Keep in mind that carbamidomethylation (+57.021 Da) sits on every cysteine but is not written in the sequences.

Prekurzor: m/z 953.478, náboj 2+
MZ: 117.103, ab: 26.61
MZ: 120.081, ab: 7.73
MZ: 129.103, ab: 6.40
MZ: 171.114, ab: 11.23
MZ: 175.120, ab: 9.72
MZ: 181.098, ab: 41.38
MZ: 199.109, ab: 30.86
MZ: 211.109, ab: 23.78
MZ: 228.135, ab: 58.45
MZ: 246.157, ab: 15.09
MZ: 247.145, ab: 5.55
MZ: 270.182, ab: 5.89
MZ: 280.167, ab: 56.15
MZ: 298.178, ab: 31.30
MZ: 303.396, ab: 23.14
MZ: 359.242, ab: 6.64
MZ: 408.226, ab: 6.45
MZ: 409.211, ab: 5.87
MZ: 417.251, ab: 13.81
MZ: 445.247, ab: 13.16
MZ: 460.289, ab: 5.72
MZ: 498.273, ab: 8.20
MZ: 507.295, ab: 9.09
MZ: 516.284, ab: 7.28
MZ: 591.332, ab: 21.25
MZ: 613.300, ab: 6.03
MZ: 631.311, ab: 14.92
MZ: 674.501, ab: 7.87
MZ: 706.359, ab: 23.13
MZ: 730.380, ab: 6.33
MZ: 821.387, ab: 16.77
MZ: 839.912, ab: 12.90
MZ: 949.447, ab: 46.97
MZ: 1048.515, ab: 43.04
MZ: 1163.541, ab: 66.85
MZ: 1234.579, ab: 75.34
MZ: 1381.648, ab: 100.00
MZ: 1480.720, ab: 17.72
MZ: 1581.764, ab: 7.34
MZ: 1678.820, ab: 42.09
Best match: VQPTVFADVQDDMTIAR
Match confidence: confident
Alternative assignments: n/a
Mods: none | Elemental formula: C82H132N22O28S | Monoisotopic mass: 1904.9302 Da | Matched intensity: 89% | Cleavages seen: 15 of 16 | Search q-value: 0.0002 | Measured neutral mass: 1904.941 Da | Residues whose order the peaks leave open: V1-Q2
Peak identities:
- 175.120: y1
- 246.157: y2
- 359.242: y3
- 460.289: y4
- 591.332: y5
- 706.359: y6
- 821.387: y7
- 949.447: y8
- 1048.515: y9
- 1163.541: y10
- 1234.579: y11
- 1381.648: y12
- 1480.720: y13
- 1581.764: y14
- 1678.820: y15
- 839.912: y15^2
- 228.135: b2
- 211.109: b2-NH3
- 408.226: b4-H2O
- 409.211: b4-NH3
- 507.295: b5-H2O
- 171.114: PT-CO internal
- 181.098: PT-H2O internal
- 199.109: PT internal
- 247.145: VF internal
- 280.167: PTV-H2O internal
- 298.178: PTV internal
- 445.247: PTVF internal
- 516.284: PTVFA internal
- 631.311: PTVFAD internal
- 120.081: immonium F

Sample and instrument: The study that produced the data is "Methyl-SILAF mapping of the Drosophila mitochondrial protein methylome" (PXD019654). Sample species: Drosophila melanogaster. Protease for the digest: trypsin. The peptide ions were fragmented by HCD.